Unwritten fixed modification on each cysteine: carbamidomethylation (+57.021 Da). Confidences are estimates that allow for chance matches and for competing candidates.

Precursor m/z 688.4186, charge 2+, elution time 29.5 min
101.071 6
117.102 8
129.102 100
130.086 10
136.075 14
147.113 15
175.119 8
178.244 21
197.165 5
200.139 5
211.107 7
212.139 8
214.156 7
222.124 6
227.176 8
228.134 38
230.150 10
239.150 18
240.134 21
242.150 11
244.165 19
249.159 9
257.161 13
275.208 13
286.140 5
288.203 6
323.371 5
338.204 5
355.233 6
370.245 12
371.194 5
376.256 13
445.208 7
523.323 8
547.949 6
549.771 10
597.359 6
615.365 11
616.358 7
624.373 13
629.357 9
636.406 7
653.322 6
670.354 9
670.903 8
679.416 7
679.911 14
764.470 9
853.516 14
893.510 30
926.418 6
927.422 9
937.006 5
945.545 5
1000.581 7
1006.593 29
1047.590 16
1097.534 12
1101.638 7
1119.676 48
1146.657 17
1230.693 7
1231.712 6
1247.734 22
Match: KQLIEQIFTKK (0.99)
Modifications: none
Chemical formula: C64H110N16O17
Calculated mass: 1374.8235 Da
Error: -0.6 ppm
Cleavages seen: 10 of 10
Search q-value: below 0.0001
Observed mass: 1374.823 Da
Explained peaks: 101.07 [immonium Q] | 129.10 [y1-H2O] | 130.09 [y1-NH3] | 147.11 [y1] | 212.14 [internal TK-H2O] | 214.16 [internal QL-CO] | 227.18 [internal LI] | 230.15 [internal TK] | 239.15 [b2-H2O] | 240.13 [b2-NH3] | 242.15 [internal QL] | 257.16 [b2] | 275.21 [y2] | 355.23 [internal QLI] | 370.25 [b3] | 371.19 [internal IEQ] | 376.26 [y3] | 523.32 [y4] | 615.37 [b10++] | 624.37 [y10++] | 636.41 [y5] | 679.42 [parent-H2O++] | 679.91 [parent-NH3++] | 764.47 [y6] | 853.52 [b7] | 893.51 [y7] | 1000.58 [b8] | 1006.59 [y8] | 1101.64 [b9] | 1119.68 [y9] | 1247.73 [y10]

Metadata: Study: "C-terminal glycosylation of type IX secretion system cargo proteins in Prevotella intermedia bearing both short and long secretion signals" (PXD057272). Organism(s): Prevotella intermedia ATCC 25611 = DSM 20706. Proteins were subjected to digestion with trypsin. Spectra were acquired on Orbitrap Fusion Lumos.